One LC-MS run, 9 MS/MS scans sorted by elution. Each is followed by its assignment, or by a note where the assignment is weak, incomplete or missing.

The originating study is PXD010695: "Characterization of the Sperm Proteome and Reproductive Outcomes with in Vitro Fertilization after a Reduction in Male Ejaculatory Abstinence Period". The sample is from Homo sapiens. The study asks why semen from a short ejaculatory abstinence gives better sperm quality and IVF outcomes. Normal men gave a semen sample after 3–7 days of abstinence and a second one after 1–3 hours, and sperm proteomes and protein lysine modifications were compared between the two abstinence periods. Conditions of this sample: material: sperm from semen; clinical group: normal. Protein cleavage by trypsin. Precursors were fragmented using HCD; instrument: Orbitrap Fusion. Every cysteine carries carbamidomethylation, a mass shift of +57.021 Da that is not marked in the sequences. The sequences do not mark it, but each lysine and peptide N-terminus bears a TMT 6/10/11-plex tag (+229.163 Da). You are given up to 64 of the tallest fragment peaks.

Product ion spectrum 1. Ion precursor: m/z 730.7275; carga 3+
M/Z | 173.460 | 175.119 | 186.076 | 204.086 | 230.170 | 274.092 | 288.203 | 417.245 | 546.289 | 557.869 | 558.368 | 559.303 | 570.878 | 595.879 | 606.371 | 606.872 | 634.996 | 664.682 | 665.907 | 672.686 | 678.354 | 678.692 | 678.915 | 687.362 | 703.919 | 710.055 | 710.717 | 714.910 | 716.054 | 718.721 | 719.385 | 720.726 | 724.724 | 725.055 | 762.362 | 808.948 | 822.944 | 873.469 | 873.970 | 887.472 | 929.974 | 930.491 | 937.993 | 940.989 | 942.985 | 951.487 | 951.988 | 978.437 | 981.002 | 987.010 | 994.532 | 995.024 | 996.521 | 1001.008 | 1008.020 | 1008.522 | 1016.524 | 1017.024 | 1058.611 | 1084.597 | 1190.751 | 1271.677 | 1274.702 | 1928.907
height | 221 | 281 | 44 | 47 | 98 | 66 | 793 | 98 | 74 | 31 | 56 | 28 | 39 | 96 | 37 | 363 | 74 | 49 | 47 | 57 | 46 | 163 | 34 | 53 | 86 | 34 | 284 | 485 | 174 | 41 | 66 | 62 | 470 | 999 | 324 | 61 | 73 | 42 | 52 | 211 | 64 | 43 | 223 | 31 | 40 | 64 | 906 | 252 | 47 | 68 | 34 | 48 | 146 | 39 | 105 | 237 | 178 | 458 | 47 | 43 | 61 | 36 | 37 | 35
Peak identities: y1 +R (175.119), y2 +I (288.203), y3 +E (417.245), y4 +E (546.289), y6 +SE (762.362), y8 +TD (978.437), b4^2 (606.872), b6^2 +TD (714.910), b8^2 +SE (822.944), b9^2 +E (887.472), b10^2 +E (951.988), b11^2 +I (1008.522), b10-H2O^2 (942.985), precursor-H2O^3 (724.724), precursor-NH3^3 (725.055), cleaved tag (230.170)
Leading candidate: KMKDTDSEEEIR with a sodium ion in place of a proton (+21.982 Da) (unlocalised)
How sure: 90%
Protein: Calmodulin-1 (CALM1, P0DP23); Measured neutral mass: 2189.161 Da

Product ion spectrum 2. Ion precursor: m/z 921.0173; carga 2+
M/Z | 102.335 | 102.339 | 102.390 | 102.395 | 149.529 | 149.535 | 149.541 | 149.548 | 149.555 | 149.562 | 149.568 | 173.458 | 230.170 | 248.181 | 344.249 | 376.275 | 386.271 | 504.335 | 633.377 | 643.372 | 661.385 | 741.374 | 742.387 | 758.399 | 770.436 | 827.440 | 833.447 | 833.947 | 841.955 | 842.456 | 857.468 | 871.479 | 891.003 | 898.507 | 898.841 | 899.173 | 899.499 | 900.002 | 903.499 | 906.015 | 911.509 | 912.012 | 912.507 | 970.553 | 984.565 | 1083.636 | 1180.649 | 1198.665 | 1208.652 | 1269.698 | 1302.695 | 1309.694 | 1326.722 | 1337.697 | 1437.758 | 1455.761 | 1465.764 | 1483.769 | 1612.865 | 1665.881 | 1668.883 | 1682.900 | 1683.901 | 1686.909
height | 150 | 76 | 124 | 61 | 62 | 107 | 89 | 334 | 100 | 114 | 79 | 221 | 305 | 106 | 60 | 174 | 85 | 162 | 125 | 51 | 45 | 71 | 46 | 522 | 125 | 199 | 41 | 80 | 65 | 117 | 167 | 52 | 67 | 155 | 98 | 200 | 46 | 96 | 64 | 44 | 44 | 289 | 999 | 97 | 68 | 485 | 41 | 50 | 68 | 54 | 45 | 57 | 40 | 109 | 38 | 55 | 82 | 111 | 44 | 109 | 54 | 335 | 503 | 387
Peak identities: y1 +K (376.275), y2 +Q (504.335), y3 +E (633.377), y4 +H (770.436), y5 +S (857.468), y6 +L (970.553), y7 +L (1083.636), y8 +D (1198.665), y9 +Q (1326.722), y10 +E (1455.761), b1 +R (386.271), b3 +EQ (643.372), b4 +D (758.399), b5 +L (871.479), b6 +L (984.565), b8 +SH (1208.652), b9 +E (1337.697), b10 +Q (1465.764), y8-H2O (1180.649), y9-NH3 (1309.694), y10-H2O (1437.758), b4-NH3 (741.374), precursor-H2O^2 (912.012), precursor-NH3^2 (912.507), cleaved tag (230.170)
Leading candidate: REQDLLSHEQK
How sure: 99%
PTMs: only the fixed ones; Elemental formula: C73[13C]8H135N21[15N]2O25; Bonds covered: 10 of 10; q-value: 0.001; Protein: Semenogelin-1 (SEMG1, P04279); Measured neutral mass: 1840.020 Da

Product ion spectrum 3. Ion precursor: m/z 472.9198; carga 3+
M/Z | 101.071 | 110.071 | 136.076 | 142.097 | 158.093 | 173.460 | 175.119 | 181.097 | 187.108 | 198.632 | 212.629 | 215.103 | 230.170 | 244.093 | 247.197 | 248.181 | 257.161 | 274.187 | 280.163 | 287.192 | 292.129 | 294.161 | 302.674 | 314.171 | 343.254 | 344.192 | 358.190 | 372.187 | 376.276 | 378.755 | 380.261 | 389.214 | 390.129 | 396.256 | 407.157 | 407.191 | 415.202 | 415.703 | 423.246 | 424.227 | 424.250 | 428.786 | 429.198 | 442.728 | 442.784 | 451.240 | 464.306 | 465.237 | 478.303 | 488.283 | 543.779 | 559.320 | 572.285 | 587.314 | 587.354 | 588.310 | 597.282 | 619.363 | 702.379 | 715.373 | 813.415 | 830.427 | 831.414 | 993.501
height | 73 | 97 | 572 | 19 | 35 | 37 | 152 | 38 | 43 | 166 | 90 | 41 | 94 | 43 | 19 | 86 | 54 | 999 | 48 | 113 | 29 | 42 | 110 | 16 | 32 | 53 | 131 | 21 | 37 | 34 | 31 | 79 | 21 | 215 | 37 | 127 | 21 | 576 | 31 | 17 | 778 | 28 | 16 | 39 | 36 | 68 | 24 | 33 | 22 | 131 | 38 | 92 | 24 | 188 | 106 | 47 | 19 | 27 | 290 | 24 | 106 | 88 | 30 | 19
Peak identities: y1 +R (175.119), y2 +V (274.187), y3 +D (389.214), y4 +V (488.283), y5 +V (587.354), y6 +N(deam) (702.379), y8 +YQ (993.501), b1 +G (287.192), b2 +H (424.250), b2^2 (212.629), b3 +Y (587.314), b3^2 (294.161), b4 +Q (715.373), b4^2 (358.190), b5^2 +N(deam) (415.703), b6^2 +V (465.237), b8^2 +VD (572.285), y1-NH3 (158.093), y2-NH3 (257.161), y3-NH3 (372.187), y7-NH3 (813.415), b5-NH3^2 (407.191), a2 (396.256), a3 (559.320), int(N(deam)V-CO) (187.108), int(N(deam)V) (215.103), int(QN(deam)) (244.093), int(YQ) (292.129), int(N(deam)VV) (314.171), int(YQN(deam)) (407.157), int(N(deam)VVD) (429.198), imm(Q) (101.071), imm(H) (110.071), imm(Y) (136.076), cleaved tag (230.170)
Leading candidate: GHYQN(deam)VVDVR
How sure: 99%
PTMs: deamidation on N5; Elemental formula: C59[13C]4H98N17[15N]O19; Bonds covered: 9 of 9; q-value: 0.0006; Protein: Semenogelin-2 (SEMG2, Q02383); Measured neutral mass: 1415.738 Da

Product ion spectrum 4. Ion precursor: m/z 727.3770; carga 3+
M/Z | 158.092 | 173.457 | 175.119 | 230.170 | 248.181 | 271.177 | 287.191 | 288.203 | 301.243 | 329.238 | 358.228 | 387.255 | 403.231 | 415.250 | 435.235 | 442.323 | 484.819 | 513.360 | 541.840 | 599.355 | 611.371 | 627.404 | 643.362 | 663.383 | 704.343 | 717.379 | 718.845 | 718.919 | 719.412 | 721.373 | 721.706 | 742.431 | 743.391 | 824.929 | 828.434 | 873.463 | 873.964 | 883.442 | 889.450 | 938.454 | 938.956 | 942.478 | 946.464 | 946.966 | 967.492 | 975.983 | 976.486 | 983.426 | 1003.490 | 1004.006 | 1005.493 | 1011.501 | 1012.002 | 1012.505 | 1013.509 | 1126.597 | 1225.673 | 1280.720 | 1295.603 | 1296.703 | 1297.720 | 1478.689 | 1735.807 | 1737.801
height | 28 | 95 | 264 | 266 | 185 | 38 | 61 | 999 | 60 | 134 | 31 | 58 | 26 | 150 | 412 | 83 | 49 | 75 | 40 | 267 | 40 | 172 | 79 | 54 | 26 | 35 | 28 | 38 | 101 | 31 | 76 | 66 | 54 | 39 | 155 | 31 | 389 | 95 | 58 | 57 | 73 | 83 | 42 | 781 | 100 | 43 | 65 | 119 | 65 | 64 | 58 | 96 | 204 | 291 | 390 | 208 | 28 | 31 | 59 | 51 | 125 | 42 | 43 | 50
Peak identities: y1 +R (175.119), y2 +I (288.203), y3 +D (403.231), y7 (983.426), y12^2 (883.442), b1 +G (287.191), b2 +Q (415.250), b4 +PV (611.371), b5^2 +K (484.819), b6^2 +N (541.840), b7^2 +D (599.355), b8^2 +Q (663.383), b9^2 +C (743.391), b10^2 +Y (824.929), b11^2 +E (889.450), b12^2 +D (946.966), y1-NH3 (158.092), y2-NH3 (271.177), y13-NH3^2 (938.956), b12-NH3^2 (938.454), a2 (387.255), precursor-H2O^3 (721.373), precursor-NH3^3 (721.706), cleaved tag (230.170)
Leading candidate: GQPVKNDQCYEDIR
How sure: 99%
PTMs: only the fixed ones; Elemental formula: C87[13C]8H152N24[15N]2O30S; Bonds covered: 12 of 13; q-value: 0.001; Protein: Coronin-1B (CORO1B, Q9BR76); Measured neutral mass: 2179.109 Da

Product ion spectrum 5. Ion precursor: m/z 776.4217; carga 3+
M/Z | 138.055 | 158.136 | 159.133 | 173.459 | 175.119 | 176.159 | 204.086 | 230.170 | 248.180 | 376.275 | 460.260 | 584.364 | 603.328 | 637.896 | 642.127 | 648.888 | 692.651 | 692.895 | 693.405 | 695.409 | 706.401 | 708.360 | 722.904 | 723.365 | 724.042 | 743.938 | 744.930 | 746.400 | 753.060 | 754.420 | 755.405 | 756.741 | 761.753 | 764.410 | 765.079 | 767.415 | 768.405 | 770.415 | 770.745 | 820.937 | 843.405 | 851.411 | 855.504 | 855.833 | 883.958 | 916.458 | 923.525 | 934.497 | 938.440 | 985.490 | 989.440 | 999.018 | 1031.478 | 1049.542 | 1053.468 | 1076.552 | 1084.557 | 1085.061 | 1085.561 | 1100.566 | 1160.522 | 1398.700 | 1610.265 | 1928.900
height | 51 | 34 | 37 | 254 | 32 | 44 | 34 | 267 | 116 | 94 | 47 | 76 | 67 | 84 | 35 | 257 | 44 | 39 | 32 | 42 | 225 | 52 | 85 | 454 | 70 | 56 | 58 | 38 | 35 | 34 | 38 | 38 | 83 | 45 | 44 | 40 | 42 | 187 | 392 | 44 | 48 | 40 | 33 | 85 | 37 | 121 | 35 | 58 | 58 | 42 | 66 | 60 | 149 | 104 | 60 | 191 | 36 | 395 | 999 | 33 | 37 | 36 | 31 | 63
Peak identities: none made
Leading candidate: no confident match
Measured neutral mass: 2326.243 Da

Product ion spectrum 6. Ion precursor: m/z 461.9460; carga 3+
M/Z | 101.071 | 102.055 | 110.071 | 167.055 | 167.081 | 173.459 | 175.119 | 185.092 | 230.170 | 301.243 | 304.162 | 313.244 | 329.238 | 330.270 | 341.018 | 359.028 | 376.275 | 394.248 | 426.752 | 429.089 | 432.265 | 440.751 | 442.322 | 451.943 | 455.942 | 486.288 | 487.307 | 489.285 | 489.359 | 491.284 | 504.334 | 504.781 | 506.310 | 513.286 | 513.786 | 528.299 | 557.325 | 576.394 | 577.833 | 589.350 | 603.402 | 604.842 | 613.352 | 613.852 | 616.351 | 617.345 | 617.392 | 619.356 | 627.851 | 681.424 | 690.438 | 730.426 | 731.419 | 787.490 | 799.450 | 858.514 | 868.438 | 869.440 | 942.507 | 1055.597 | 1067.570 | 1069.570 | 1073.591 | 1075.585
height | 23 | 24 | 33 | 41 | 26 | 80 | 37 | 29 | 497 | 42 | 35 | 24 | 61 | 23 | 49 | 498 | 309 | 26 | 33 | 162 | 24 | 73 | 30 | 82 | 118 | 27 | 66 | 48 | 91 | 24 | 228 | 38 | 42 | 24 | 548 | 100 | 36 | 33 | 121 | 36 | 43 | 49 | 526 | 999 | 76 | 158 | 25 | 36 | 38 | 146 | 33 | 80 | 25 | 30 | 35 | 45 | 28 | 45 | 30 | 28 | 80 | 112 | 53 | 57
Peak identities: y1 +K (376.275), y2 +Q (504.334), y6 (942.507), y7 +I (1055.597), y7^2 (528.299), b1 +V (329.238), b2 +I (442.322), y2-NH3 (487.307), a1 (301.243), precursor-H2O^3 (455.942), imm(Q) (101.071), cleaved tag (230.170)
Leading candidate: VISSIEQK plus a sodium ion in place of a proton (+21.982 Da), site not determined
How sure: 65%
Next best: VLSSIEQK, carrying a sodium ion in place of a proton (+21.982 Da) at an undetermined site, probability 25%
The sequence fits with Ile and with Leu.
Measured neutral mass: 1382.816 Da

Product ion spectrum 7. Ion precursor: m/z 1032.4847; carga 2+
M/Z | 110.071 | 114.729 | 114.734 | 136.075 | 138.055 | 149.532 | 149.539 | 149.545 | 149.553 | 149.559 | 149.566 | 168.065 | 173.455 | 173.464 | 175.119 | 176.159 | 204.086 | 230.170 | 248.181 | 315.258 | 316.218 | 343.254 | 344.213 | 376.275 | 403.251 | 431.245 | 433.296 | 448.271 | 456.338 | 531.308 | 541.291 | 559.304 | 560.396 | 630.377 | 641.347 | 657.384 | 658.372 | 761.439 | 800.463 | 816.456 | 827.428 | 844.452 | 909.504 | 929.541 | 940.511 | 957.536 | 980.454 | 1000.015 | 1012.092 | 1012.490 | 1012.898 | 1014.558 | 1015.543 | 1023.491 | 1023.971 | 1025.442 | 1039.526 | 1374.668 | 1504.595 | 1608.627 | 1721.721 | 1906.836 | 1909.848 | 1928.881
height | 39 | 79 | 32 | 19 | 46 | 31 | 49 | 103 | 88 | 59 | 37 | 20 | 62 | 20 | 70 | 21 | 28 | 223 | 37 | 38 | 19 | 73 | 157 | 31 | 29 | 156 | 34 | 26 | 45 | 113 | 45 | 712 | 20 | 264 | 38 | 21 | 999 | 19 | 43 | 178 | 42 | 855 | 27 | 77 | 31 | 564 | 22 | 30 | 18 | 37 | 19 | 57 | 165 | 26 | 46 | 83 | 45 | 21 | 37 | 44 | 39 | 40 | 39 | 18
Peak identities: y1 +R (175.119), y8 (1025.442), y12 (1608.627), y13 +I (1721.721), b1 +L (343.254), b2 +I (456.338), b4 +SW(diox) (761.439), b6 +YD (1039.526), a1 (315.258), precursor-NH3^2 (1023.971), imm(H) (110.071), imm(Y) (136.075), cleaved tag (230.170)
Leading candidate: LISW(diox)YDNEYGYSHR
How sure: 40%
Next best: none of these, probability 60%
Measured neutral mass: 2062.955 Da

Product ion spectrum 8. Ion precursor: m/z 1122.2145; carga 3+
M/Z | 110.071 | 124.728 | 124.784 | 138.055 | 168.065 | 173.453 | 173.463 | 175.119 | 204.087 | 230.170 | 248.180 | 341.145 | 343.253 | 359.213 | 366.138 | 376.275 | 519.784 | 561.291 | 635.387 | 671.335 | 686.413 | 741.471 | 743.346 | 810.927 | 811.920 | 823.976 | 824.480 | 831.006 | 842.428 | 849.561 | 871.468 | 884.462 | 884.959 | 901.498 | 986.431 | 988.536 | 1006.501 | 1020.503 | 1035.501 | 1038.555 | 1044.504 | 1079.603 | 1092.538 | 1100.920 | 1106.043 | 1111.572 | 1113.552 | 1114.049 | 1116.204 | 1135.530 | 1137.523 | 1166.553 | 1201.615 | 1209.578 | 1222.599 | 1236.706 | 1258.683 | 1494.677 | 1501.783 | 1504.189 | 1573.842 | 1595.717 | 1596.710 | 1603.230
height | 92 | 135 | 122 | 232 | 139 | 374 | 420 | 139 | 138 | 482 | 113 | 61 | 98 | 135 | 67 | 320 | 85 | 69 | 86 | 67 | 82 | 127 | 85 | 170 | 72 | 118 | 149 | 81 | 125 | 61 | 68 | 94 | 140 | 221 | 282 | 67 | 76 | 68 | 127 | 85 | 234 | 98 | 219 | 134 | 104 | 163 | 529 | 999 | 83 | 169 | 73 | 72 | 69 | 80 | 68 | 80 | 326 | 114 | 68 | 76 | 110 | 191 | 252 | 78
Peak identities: y1 +K (376.275), y5 (842.428), y8 +GFY (1209.578), y11 +PEC (1595.717), b1 +E (359.213), b3 +MA (561.291), b7 (1020.503), b8 +D (1135.530), b10^2 +QK (810.927), b11^2 +F (884.462), b15^2 (1106.043), cleaved tag (230.170), b11^2 isotope (884.959), y11 isotope (1596.710)
Leading candidate: EMACSIVDQKFPECGFYGMYDK picked at isotope +2
How sure: 90%
PTMs: only the fixed ones; Elemental formula: C141[13C]12H231N30[15N]3O43S4; Bonds covered: 10 of 21; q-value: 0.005; Protein: Serine/threonine-protein kinase D1 (PRKD1, Q15139); Measured neutral mass: 3363.622 Da (M+2 peak)

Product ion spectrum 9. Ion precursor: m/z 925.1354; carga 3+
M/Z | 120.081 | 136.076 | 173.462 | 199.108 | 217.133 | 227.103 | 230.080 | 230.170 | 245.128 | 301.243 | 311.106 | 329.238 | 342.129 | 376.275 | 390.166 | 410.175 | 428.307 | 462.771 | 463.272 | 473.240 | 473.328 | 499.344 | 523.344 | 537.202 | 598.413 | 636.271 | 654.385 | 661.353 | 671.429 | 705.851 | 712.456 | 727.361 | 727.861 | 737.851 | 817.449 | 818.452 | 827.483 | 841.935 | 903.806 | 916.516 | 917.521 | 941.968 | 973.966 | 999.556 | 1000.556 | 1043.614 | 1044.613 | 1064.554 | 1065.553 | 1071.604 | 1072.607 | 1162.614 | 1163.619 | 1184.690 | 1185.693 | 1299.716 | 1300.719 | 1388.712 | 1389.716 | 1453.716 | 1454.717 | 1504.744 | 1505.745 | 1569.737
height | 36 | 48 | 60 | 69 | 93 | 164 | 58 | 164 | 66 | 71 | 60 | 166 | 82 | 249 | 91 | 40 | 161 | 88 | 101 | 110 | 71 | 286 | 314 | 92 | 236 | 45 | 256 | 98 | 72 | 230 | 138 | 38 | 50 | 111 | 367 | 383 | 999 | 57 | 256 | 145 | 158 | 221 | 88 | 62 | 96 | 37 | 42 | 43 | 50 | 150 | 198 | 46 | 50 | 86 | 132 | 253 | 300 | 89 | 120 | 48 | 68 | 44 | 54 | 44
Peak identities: none made
Leading candidate: none found
Measured neutral mass: 2772.384 Da